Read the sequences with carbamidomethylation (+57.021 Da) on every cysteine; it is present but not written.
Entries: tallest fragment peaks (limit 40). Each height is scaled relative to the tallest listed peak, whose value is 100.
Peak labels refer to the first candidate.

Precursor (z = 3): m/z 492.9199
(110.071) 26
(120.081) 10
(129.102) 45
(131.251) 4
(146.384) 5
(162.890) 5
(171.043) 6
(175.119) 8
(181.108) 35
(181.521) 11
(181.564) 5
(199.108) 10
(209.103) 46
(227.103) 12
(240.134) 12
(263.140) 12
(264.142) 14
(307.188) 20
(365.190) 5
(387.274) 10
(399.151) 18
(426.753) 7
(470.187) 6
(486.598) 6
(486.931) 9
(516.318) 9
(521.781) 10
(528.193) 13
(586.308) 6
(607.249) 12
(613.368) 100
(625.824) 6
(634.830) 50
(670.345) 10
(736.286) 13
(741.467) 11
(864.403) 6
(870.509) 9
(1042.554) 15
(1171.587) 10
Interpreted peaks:
y1	175.119
y3	387.274
y4	516.318
y5	613.368
y5(2+)	307.188
y6	741.467
y7	870.509
y9	1042.554
y9(2+)	521.781
y10	1171.587
y10(2+)	586.308
y11(2+)	634.830
y12(2+)	670.345
b2	209.103
b6	607.249
b7	736.286
y7-18(2+)	426.753
y11-18(2+)	625.824
a2	181.108
internal PE-28	199.108
internal PE	227.103
internal PEGD	399.151
internal PEGDE	528.193
imm(H)	110.071
Interpretation: HAPEGDEKPEVIR 99%
PTMs: none
Molecular formula: C63H101N19O22
Monoisotopic mass: 1475.7369 Da
Precursor error: +0.7 ppm
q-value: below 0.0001
Protein match: Pyruvate dehydrogenase complex subunit PDH-E3I (PDHE3I, S8GG49)
Species: Toxoplasma gondii
Neutral mass: 1475.738 Da
Order not fixed by the main ion series: G5-D6, V11-I12

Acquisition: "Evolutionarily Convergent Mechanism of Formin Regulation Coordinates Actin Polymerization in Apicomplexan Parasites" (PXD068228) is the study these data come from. Source organism: Toxoplasma gondii ME49. Conditions of this sample: strain: ME49; extract: in-gel tryptic digest. The peptides result from digestion with trypsin. Instrument = Orbitrap Eclipse.